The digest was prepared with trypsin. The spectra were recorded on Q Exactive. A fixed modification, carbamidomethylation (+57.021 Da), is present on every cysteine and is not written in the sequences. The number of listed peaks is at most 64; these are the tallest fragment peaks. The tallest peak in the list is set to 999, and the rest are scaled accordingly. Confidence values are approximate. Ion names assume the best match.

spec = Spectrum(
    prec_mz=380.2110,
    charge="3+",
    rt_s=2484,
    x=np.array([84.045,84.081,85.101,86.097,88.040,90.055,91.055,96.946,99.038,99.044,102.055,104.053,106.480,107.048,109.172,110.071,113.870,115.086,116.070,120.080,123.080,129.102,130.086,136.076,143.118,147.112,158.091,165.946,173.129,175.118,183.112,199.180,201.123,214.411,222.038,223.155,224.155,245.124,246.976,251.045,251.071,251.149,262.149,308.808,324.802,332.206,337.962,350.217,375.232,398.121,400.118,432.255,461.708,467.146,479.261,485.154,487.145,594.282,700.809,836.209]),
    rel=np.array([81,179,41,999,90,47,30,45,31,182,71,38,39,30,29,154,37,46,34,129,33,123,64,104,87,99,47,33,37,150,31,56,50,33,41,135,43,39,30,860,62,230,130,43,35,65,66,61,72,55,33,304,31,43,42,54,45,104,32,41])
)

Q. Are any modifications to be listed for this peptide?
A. No, none to report.

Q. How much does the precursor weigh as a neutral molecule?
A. In daltons, 1137.611, from (m/z − 1.00728) × 3.

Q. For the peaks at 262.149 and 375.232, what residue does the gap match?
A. Difference 113.083, in line with leucine or isoleucine (L/I) (residue mass 113.084).

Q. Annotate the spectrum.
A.
* 84.045 = E-H2O immonium
* 86.097 = L/I immonium
* 88.040 = D immonium
* 102.055 = E immonium
* 110.071 = H immonium
* 158.091 = y1-NH3
* 173.129 = internal-LS-CO
* 175.118 = y1
* 183.112 = internal-LS-H2O
* 201.123 = internal-LS
* 223.155 = a2
* 224.155 = a2 isotope
* 245.124 = y2-NH3
* 251.149 = b2
* 262.149 = y2
* 332.206 = b3-H2O
* 350.217 = b3
* 375.232 = y3
* 432.255 = y4
* 479.261 = b4
* 594.282 = b5

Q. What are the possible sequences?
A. HLVEDLGLSR
Est. probability: 0.99

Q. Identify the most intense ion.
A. Ion L/I immonium is the peak at m/z 86.097: the immonium ion of leucine or isoleucine.

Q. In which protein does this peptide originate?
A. Saccharopine dehydrogenase (NITMOv2_4412, A0A0K2GJI1), residues 40 to 49.

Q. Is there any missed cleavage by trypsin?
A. The peptide contains none.